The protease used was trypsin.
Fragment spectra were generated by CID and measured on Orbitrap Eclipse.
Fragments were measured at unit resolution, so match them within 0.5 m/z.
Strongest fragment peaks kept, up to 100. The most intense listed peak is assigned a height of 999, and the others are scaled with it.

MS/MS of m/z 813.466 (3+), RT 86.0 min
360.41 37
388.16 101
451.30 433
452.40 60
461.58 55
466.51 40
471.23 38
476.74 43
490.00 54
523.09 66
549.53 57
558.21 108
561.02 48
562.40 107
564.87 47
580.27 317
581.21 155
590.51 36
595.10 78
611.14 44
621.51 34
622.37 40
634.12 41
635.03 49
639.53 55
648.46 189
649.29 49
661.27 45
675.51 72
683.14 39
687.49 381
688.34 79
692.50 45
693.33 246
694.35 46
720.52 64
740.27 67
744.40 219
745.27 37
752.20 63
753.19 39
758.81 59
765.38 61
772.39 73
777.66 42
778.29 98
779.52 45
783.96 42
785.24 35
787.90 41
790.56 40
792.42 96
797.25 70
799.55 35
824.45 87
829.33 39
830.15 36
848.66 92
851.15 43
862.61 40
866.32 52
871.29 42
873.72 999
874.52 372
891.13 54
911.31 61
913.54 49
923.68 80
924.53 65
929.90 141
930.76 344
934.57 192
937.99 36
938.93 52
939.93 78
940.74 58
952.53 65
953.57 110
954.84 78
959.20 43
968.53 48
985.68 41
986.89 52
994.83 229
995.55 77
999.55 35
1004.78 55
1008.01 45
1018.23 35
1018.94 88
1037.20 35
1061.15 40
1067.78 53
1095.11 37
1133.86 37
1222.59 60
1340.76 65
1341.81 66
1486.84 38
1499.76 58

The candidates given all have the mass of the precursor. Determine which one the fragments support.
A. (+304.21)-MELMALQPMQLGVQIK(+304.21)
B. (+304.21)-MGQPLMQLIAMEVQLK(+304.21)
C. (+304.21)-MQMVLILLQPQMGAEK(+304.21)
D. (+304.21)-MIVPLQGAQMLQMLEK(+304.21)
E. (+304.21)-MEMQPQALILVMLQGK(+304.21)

Chosen: D ((+304.21)-MIVPLQGAQMLQMLEK(+304.21)).

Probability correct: 0.99
Fragment assignments: [(451.30, "y1+"), (452.40, "y1+ isotope"), (558.21, "b8++"), (562.40, "y2-H2O+"), (580.27, "y2+"), (581.21, "y2+ isotope"), (648.46, "b3+"), (649.29, "b3+ isotope"), (687.49, "b10++"), (693.33, "y3+"), (694.35, "y3+ isotope"), (744.40, "b11++"), (824.45, "y4+"), (873.72, "b13++"), (929.90, "b14++"), (934.57, "y5-H2O+"), (952.53, "y5+"), (968.53, "b6-H2O+"), (994.83, "b15++"), (1486.84, "b11+")]